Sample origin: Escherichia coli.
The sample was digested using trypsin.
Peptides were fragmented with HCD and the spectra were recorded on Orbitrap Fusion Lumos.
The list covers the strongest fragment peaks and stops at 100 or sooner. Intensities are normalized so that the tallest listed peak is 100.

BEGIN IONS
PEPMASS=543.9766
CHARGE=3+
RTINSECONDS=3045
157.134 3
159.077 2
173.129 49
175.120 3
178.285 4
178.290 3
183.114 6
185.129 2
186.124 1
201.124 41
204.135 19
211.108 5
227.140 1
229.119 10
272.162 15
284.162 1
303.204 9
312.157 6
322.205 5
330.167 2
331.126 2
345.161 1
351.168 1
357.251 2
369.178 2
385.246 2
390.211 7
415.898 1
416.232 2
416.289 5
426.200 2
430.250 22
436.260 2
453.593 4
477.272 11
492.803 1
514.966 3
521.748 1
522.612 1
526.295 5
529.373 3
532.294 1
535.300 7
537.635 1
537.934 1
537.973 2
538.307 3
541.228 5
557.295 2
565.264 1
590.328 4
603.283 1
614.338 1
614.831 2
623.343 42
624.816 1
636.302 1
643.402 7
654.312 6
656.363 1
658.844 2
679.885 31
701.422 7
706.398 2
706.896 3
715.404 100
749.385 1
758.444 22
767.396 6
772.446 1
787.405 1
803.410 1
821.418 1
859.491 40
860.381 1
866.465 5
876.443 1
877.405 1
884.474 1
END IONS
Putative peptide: SLAIC[Carbamidomethyl]TLLDKPSRR [secure]
Molecular formula: C69H124N22O21S
Precursor mass error: +2.9 ppm
Matched intensity: 60%
Cleavages seen: 8 of 13
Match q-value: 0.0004
Protein match: Hypoxanthine phosphoribosyltransferase (hpt, P0A9M2)
Protein's organism: Escherichia coli
Neutral mass: 1628.908 Da
Residues whose order the peaks leave open: C5-T6, L8-D9, K10-R13
Labelled peaks:
| m/z | ion |
|---|---|
| 157.134 | int. LA-CO |
| 173.129 | a2 |
| 175.120 | y1 |
| 183.114 | b2-H2O |
| 185.129 | int. LA |
| 201.124 | b2 |
| 229.119 | int. LD |
| 272.162 | b3 |
| 322.205 | y5++ |
| 345.161 | int. AIC[Carbamidomethyl] |
| 357.251 | a4 |
| 385.246 | b4 |
| 436.260 | y7++ |
| 453.593 | y11+++ |
| 477.272 | y12+++ |
| 492.803 | y8++ |
| 514.966 | y13+++ |
| 537.973 | precursor-H2O+++ |
| 538.307 | precursor-NH3+++ |
| 614.338 | y10-H2O++ |
| 614.831 | y10-NH3++ |
| 623.343 | y10++ |
| 643.402 | y5 |
| 679.885 | y11++ |
| 706.398 | y12-H2O++ |
| 706.896 | y12-NH3++ |
| 715.404 | y12++ |